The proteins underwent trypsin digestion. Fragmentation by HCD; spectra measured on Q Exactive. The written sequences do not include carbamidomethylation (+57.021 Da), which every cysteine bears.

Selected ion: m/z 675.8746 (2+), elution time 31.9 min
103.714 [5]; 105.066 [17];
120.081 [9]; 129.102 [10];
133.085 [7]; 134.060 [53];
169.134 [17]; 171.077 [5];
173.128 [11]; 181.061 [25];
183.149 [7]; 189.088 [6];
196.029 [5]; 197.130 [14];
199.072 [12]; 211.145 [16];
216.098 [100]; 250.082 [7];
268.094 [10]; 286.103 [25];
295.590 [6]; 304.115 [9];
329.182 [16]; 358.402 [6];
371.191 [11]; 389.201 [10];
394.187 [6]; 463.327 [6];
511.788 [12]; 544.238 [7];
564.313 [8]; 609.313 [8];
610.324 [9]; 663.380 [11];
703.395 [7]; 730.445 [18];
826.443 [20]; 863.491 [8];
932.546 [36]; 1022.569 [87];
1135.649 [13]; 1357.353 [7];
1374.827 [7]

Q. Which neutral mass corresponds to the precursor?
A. The calculation (m/z − 1.00728) × 2 returns 1349.735 Da.

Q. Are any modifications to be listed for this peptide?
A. No, none.

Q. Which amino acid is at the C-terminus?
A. Arginine [R].

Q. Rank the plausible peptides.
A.
- SQLPVYVELFR - 0.99

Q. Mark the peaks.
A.
120.081: imm(F)
169.134: internal PV-28
183.149: internal LP-28
197.130: internal PV
199.072: b2-17
211.145: internal LP
216.098: b2
329.182: b3
511.788: y8^2+
564.313: y4
663.380: y5
826.443: y6
1022.569: y8
1135.649: y9

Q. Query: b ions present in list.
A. b2 and b3.